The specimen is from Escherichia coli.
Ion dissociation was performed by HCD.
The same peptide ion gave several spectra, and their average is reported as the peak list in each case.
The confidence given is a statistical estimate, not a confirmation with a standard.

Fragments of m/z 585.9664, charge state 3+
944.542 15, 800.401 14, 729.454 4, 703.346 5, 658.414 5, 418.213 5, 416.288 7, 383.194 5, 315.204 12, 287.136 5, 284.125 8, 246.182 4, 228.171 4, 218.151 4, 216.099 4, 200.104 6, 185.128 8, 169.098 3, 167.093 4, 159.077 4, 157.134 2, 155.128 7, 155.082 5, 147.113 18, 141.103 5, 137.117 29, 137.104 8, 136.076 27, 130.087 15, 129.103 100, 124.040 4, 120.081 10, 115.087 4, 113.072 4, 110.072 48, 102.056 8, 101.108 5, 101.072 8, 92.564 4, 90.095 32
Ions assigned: y1 +K 147.113; y2 +A 218.151; y3 +P 315.204; y4 +C 418.213; y7 +GEV 703.346; y8 +P 800.401; y1-H2O 129.103; y1-NH3 130.087; a1 101.108; int(PGE) 284.125; int(PGEV) 383.194; imm(Q) 101.072; imm(E) 102.056; imm(H) 110.072; imm(Y) 136.076
Match: KAAQYVASHPGEVCPAK
Conf.: highly likely
Alternatives: n/a
Mods: none
Formula: C77H122N22O23S
Theoretical neutral mass: 1754.8774 Da
Bonds covered: 6 of 16
Protein match: Alkyl hydroperoxide reductase C (ahpC, P0AE08)
Residues: 153-169
Species: Escherichia coli